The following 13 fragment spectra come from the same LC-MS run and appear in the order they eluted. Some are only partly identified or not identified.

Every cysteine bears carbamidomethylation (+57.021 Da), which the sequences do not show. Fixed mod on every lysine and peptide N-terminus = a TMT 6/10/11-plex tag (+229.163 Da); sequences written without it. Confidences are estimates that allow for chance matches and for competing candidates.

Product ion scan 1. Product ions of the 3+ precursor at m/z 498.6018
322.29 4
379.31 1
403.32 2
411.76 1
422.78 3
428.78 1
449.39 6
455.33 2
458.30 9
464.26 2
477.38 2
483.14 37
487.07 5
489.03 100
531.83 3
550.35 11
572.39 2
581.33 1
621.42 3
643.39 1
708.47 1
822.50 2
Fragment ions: none
First choice: unidentified
Observed mass: 1492.784 Da

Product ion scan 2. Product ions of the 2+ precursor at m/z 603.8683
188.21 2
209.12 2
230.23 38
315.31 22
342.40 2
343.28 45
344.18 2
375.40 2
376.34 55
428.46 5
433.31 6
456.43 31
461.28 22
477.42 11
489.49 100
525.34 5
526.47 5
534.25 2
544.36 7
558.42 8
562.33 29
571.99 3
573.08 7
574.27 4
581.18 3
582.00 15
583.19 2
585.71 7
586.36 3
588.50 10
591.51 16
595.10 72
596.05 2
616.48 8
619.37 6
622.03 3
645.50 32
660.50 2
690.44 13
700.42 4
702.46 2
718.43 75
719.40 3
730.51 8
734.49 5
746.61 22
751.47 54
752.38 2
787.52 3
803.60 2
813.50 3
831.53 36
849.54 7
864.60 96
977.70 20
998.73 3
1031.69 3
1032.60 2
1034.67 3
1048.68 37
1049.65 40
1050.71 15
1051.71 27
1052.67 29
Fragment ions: none
First choice: unknown
Observed mass: 1205.722 Da

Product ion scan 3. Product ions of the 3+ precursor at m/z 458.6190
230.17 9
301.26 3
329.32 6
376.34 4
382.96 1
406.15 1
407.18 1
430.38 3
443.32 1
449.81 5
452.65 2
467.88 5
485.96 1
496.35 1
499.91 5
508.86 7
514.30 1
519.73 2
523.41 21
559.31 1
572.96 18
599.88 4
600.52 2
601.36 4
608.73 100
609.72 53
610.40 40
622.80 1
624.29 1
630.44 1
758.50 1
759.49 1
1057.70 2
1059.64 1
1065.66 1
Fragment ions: none
First choice: unassigned
Observed mass: 1372.835 Da

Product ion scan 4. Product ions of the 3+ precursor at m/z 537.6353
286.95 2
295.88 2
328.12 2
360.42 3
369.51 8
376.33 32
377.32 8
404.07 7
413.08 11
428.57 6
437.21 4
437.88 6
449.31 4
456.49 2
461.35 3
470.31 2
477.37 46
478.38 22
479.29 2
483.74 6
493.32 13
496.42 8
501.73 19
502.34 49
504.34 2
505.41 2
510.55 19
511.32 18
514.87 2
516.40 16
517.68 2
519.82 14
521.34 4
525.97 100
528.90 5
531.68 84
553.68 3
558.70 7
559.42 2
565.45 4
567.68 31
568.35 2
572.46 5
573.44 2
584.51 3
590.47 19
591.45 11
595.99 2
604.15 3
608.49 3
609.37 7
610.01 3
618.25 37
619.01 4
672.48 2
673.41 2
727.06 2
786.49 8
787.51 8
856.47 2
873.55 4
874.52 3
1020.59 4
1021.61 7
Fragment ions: none
First choice: unassigned
Observed mass: 1609.884 Da

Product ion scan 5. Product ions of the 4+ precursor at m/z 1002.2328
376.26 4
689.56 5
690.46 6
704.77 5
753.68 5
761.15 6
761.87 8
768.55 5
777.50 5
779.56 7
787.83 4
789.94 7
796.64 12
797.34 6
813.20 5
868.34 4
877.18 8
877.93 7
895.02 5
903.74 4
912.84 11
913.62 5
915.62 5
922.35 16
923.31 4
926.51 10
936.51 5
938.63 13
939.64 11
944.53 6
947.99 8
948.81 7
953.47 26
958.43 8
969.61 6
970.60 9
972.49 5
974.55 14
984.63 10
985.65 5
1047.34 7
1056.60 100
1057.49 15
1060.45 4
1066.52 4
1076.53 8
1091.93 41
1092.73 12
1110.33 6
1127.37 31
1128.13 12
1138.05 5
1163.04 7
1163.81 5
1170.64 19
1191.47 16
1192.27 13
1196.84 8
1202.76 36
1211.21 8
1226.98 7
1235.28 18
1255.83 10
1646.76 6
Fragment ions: none
First choice: not identified
Observed mass: 4004.902 Da

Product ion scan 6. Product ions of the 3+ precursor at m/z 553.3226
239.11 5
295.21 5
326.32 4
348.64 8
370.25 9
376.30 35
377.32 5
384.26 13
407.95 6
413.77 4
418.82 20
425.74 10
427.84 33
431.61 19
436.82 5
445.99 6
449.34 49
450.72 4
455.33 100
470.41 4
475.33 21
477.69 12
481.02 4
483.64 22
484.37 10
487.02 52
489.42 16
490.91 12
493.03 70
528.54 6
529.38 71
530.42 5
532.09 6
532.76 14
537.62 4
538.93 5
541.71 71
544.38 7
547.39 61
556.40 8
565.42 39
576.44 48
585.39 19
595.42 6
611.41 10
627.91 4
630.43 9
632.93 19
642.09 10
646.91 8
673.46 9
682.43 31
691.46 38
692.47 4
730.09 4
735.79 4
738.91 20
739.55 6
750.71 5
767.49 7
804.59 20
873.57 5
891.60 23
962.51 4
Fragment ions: 376.30 y_1, 489.42 y_2, 576.44 y_3, 691.46 y_4, 804.59 y_5, 891.60 y_6, 565.42 y_8^2, 529.38 b_3, 630.43 b_4, 767.49 b_5, 384.26 b_5^2, 427.84 b_6^2, 484.37 b_7^2, 541.71 b_8^2, 585.39 b_9^2, 642.09 b_10^2, 673.46 y_4-18, 873.57 y_6-18, 556.40 y_8-18^2, 418.82 b_6-18^2, 475.33 b_7-18^2, 632.93 b_10-18^2, 547.39 p-18^3, 377.32 y_1 M+1, 530.42 b_3 M+1, 692.47 y_4 M+1
First choice: LADTHSLDSLK
Estimated confidence: firm
Molecular formula: C67[13C]8H126N16[15N]2O23
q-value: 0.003
Protein's organism: Homo sapiens
Observed mass: 1656.946 Da

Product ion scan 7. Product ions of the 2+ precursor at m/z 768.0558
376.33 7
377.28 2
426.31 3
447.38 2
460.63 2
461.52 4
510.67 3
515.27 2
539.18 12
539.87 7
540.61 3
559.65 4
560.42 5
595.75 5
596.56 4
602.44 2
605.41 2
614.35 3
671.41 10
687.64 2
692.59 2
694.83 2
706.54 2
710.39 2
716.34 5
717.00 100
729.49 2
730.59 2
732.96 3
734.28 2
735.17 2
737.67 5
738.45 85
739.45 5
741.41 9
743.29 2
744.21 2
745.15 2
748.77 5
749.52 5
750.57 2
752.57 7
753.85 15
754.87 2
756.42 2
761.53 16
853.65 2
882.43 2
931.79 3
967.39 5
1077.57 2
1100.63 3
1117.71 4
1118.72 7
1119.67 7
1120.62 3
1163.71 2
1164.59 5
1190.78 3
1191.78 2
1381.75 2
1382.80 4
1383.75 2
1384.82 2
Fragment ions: none
First choice: no reliable match
Observed mass: 1534.097 Da

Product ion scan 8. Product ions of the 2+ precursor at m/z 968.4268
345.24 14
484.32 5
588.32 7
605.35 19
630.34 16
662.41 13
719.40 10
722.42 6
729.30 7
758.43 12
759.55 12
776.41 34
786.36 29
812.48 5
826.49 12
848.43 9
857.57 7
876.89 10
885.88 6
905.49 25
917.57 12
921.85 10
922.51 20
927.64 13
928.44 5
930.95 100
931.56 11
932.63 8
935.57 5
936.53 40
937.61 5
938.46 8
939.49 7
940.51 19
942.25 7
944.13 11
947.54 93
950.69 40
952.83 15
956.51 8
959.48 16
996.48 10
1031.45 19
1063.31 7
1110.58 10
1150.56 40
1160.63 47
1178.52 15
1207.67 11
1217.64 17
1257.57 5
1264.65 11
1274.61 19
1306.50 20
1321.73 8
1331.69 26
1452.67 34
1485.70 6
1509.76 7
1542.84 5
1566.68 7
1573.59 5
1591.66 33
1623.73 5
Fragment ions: none
First choice: no peptide assigned
Observed mass: 1934.839 Da

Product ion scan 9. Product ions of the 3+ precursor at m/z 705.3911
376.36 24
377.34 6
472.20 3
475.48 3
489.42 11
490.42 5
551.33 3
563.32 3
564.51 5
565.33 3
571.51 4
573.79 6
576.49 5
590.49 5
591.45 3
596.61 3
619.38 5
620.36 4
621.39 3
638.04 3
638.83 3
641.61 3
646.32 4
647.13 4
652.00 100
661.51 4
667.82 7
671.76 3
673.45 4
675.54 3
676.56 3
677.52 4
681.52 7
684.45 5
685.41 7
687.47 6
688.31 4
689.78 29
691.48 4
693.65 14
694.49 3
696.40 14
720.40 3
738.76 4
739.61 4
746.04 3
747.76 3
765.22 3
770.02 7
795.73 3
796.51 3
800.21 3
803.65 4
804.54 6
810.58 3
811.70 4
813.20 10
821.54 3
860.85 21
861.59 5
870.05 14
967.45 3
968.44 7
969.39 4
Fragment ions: none
First choice: none found
Observed mass: 2113.151 Da

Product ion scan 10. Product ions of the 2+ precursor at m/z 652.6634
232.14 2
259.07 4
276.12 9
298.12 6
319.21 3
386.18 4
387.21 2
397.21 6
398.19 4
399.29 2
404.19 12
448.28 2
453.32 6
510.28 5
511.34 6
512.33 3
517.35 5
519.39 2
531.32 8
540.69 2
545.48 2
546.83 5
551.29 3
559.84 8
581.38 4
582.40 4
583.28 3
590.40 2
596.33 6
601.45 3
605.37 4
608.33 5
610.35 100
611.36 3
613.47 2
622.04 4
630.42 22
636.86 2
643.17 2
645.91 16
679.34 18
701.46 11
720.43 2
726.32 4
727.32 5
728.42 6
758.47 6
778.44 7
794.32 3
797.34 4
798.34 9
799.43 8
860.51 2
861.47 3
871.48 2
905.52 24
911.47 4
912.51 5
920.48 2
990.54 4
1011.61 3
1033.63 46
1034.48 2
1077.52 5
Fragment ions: none
First choice: unidentified
Observed mass: 1303.312 Da

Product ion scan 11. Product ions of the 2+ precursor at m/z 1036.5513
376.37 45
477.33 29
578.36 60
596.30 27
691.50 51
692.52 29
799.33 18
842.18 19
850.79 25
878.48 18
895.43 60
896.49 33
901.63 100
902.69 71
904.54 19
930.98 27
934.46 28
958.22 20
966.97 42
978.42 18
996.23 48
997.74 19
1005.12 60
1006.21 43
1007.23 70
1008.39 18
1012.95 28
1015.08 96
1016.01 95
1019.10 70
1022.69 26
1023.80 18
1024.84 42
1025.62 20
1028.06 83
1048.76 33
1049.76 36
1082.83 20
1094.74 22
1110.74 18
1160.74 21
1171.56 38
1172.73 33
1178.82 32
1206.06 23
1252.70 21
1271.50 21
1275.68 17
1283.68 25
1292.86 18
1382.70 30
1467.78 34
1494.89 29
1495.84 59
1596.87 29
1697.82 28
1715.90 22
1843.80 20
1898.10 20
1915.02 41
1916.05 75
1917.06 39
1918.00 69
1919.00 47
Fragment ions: 376.37 y_1, 477.33 y_2, 578.36 y_3, 1024.84 y_7, 1171.56 y_8, 901.63 b_6, 1048.76 b_7, 1494.89 b_11, 1252.70 y_9-18, 1292.86 b_9-18, 902.69 b_6 M+1, 1172.73 y_8 M+1
First choice: DGRMLVM[Oxidation]DM[Oxidation]IATTK
Estimated confidence: tentative
Observed mass: 2071.088 Da

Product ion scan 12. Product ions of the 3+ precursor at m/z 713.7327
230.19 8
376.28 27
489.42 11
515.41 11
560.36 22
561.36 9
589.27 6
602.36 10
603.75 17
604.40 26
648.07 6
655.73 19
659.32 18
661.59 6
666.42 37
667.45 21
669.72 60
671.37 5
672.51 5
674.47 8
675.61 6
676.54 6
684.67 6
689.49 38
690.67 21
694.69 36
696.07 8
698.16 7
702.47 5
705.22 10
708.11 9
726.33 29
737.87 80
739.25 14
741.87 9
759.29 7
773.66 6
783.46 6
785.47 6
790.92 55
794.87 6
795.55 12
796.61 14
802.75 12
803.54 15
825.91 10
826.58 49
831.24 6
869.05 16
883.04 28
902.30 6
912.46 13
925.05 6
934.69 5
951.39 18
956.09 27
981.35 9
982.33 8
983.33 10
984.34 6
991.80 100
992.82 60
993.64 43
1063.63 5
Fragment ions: none
First choice: no peptide assigned
Observed mass: 2138.176 Da

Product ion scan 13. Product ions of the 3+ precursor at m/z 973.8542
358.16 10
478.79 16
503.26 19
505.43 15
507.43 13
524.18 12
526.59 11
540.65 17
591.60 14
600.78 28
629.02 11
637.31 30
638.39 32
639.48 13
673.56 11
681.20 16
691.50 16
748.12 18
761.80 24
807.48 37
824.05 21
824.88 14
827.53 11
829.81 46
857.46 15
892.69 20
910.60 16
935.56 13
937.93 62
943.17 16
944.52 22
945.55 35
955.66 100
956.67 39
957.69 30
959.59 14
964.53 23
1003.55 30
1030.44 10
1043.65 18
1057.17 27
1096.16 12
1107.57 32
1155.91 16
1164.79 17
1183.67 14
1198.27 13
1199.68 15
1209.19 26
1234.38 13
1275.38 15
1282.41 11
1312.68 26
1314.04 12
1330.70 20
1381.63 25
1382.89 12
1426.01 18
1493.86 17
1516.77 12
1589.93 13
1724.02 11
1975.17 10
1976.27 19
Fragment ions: none
First choice: no peptide assigned
Observed mass: 2918.541 Da

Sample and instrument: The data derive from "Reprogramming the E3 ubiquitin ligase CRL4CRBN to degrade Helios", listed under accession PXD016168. The sample is from Homo sapiens. The sample: run type: fraction series; strain: Jurkat; material: cells; health: T-cell acute lymphoblastic leukemia cell line; time: 4 hours; tmt channels: vehicle (DMSO) x3, ALV1 1 µM, ALV2 1 µM; fraction: 12. The protein sample was treated with trypsin for digestion. Instrument: Orbitrap Fusion Lumos (fragmentation by CID). Fragments were measured at unit resolution, so match them within 0.5 m/z.